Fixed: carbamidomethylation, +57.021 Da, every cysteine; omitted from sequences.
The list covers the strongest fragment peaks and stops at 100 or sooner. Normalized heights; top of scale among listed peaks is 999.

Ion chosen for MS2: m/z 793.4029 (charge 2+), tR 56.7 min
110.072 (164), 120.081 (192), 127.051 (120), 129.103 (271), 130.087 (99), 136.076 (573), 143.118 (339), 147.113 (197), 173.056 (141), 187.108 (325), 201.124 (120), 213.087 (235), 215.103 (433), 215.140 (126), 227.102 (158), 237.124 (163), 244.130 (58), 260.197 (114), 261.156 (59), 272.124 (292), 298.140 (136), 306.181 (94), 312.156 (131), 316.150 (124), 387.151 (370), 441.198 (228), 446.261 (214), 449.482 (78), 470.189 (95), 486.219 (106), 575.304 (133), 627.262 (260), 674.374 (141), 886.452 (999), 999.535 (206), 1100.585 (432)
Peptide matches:
* GDVDVTLPDVEGEIK (0.99)
Modified residues: none; Molecular formula: C68H112N16O27; Calculated mass: 1584.7883 Da; Share of listed intensity explained: 74%; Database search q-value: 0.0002; Source protein: AHNAK nucleoprotein (AHNAK, A0A3Q2HJF2); Organism: Equus caballus; Neutral mass: 1584.791 Da
Peak annotations: 886.45 (y8), 215.10 (int DV), 1100.59 (y10), 387.15 (b4), 187.11 (int DV-CO), 272.12 (b3), 129.10 (y1-H2O), 627.26 (int PDVEGE), 213.09 (int PD), 441.20 (int PDVE), 446.26 (y4), 999.54 (y9), 147.11 (y1), 173.06 (b2), 674.37 (y6), 298.14 (int DVT-H2O), 575.30 (y5), 312.16 (int PDV), 215.14 (int TL), 316.15 (int DVT), 201.12 (int VT), 260.20 (y2), 486.22 (b5), 130.09 (y1-NH3), 244.13 (a3)

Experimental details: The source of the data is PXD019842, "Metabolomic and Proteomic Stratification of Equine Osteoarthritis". Sampled organism(s): Equus caballus. Sample conditions: material: synovial fluid; extract: ProteoMiner depleted. Protein digestion was performed with trypsin. Acquisition instrument: Q Exactive.